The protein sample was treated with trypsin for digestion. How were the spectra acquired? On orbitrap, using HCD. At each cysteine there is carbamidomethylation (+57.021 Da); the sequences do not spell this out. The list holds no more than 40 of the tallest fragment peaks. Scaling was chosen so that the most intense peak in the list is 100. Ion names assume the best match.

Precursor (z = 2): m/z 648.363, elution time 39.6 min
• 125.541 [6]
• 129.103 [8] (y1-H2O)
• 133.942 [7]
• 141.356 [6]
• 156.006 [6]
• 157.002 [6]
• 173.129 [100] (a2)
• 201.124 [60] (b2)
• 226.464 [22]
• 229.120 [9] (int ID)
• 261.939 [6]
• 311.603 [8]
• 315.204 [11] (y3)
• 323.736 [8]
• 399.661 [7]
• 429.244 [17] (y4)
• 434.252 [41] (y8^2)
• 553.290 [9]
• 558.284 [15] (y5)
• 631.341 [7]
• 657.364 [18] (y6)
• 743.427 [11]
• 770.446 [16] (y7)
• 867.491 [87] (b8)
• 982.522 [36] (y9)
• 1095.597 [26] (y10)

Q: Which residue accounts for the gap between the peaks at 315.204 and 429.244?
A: That is a gap of 114.040, so it matches asparagine (N) (residue mass 114.043).

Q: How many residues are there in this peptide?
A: A total of 12 residues.

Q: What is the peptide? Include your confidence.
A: SIIDPLVENPAK (very strong)

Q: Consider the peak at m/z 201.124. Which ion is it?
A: The peak at m/z 201.124 is b2: the first 2 residues (SI), charge 1+.

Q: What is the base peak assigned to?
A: That peak, m/z 173.129, is a2: the first 2 residues (SI), charge 1+, minus CO.

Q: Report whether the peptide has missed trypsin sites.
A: None present.

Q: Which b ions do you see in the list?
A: b2 and b8.